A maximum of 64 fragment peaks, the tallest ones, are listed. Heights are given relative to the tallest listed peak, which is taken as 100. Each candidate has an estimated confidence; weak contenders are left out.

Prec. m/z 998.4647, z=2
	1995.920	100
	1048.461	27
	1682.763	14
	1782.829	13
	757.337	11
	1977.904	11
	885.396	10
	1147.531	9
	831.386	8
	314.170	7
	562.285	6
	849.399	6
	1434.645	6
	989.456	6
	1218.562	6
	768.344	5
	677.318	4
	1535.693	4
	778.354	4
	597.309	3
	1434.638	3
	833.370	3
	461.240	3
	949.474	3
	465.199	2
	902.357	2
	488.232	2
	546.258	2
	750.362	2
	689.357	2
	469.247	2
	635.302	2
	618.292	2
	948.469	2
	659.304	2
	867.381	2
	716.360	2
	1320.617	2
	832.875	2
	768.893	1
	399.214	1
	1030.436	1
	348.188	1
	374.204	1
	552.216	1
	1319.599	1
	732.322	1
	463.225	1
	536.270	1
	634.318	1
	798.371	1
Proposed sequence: DVVFTDTAVYQC[Carbamidomethyl]QAHNK
Match probability: 99%
PTMs: carbamidomethylation on C12; Molecular formula: C86H130N24O29S; Monoisotopic mass: 1994.9156 Da; Error: -0.4 ppm; Share of listed intensity explained: 81%; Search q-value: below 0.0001; Precursor neutral mass: 1994.915 Da; Residues whose order the peaks leave open: D1-V3, A14-K17
Ions assigned: b3 (314.170) | int(VFT) (348.188) | b4 (461.240) | int(FTDT) (465.199) | y4 (469.247) | b5 (562.285) | y5 (597.309) | b6-H2O (659.304) | b6 (677.318) | a7 (750.362) | y6 (757.337) | y13²⁺ (768.344) | b7 (778.354) | b8-H2O (831.386) | y14-H2O²⁺ (832.875) | y14-NH3²⁺ (833.370) | b8 (849.399) | y7 (885.396) | b9 (948.469) | parent-H2O²⁺ (989.456) | y8 (1048.461) | y9 (1147.531) | y10 (1218.562) | y11 (1319.599) | y12 (1434.645) | y13 (1535.693) | y14 (1682.763) | parent (1995.920)

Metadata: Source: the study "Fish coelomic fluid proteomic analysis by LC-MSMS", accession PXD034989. Protein digestion was performed with trypsin. Mass spectrometer: timsTOF Pro.